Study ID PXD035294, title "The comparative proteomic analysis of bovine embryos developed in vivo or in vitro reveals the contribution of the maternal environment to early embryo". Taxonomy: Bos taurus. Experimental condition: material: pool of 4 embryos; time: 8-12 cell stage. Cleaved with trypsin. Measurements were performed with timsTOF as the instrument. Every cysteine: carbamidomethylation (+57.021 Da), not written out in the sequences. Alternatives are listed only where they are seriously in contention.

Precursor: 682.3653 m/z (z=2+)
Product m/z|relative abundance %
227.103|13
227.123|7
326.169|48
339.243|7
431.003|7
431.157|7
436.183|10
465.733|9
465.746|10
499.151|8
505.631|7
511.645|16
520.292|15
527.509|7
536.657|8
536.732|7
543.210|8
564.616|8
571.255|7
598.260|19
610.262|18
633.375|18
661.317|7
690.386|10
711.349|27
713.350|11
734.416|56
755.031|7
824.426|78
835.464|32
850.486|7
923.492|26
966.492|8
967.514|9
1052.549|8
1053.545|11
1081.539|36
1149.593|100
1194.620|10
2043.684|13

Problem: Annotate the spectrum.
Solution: 326.169 [internal-PEV], 598.260 [y(4)], 711.349 [y(5)], 824.426 [y(6)], 923.492 [y(7)], 1052.549 [y(8)], 1149.593 [y(9)]

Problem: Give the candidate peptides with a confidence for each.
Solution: TLPEVLIMEYR (confidence 0.99)
Probably mixed in: VALDMTTLTIMR [z=2] - 520.292 [y(4)], 633.375 [y(5)], 734.416 [y(6)], 835.464 [y(7)], 1081.539 [y(9)], 1194.620 [y(10)]